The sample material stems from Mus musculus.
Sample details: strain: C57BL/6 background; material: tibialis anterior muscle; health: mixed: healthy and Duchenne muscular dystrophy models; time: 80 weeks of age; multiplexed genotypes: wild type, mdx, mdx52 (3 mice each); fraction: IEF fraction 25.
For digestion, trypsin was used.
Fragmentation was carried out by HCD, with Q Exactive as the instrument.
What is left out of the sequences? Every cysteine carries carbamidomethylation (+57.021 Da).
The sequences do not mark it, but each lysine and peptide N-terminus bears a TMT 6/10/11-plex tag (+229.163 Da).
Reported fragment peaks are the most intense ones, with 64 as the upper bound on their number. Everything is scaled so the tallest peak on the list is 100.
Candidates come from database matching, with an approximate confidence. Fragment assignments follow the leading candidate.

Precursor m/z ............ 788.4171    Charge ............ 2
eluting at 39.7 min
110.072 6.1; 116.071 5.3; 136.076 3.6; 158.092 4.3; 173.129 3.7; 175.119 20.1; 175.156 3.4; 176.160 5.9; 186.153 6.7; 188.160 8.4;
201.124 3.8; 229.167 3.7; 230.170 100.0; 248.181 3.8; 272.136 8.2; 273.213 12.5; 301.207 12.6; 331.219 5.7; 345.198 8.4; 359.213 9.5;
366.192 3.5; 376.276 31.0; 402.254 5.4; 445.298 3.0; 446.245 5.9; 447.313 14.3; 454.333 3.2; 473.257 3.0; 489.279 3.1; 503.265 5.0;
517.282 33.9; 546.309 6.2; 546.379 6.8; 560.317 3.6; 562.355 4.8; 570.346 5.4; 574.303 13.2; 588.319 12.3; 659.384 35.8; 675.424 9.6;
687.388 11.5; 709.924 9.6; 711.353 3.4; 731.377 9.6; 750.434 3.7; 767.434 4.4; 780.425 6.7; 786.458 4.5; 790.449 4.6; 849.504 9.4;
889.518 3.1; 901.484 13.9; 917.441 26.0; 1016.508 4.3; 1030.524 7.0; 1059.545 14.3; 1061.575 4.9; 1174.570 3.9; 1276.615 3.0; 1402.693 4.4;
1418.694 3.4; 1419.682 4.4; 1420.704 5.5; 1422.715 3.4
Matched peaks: y(1) at 175.119, y(4) at 489.279, y(5) at 560.317, y(6) at 659.384, y(10) at 1059.545, b(1) at 301.207, b(2) at 402.254, b(3) at 517.282, b(4) at 588.319, b(5) at 731.377, b(7) at 917.441, b(8) at 1016.508, b(10) at 1174.570, y(1)-NH3 at 158.092, y(2)-NH3 at 272.136, a(1) at 273.213, intact tag at 230.170
Proposed sequence: ATDAE[Methyl]ADVASLNR [strong]
Modified residues: methylation on E5
Elemental formula: C62[13C]4H111N18[15N]O25
Mass error: +5.9 ppm
Explained intensity: 50%
Cleavages seen: 10 of 12